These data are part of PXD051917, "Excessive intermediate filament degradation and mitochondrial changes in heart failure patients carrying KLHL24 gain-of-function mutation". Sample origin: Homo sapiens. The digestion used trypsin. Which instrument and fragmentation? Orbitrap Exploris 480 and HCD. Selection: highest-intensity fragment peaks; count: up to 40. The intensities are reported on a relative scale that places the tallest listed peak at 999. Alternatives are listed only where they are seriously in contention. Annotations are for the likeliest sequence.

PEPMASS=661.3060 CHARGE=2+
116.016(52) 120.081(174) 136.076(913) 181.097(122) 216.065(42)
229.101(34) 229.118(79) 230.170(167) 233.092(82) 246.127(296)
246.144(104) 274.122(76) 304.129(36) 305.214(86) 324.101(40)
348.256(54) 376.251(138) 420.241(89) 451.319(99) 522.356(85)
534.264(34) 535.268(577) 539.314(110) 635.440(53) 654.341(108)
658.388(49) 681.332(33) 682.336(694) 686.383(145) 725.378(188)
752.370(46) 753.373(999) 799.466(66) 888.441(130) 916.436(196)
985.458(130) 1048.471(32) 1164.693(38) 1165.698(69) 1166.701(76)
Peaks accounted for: 246.144 y2, 420.241 b1, 535.268 b2, 682.336 b3, 753.373 b4, 916.436 b5, 229.118 y2-17, 654.341 a3, 725.378 a4, 888.441 a5, 246.127 int C(cam)L-28, 274.122 int C(cam)L, 324.101 int YC(cam), 120.081 imm(F), 136.076 imm(Y), 305.214 tag ion
Peptide matches:
1) (tmtpro)-DDFAYC(cam)LN [98%]
Modifications: a TMTpro tag on the N-terminus and carbamidomethylation on C6 | Matched intensity: 73% | Backbone bonds with an ion: 6 of 7 | Protein match: Four and a half LIM domains protein 2 (FHL2, Q14192) | Organism: Homo sapiens | Specificity: one end was not made by the enzyme | Residues the ladder does not order: L7-N8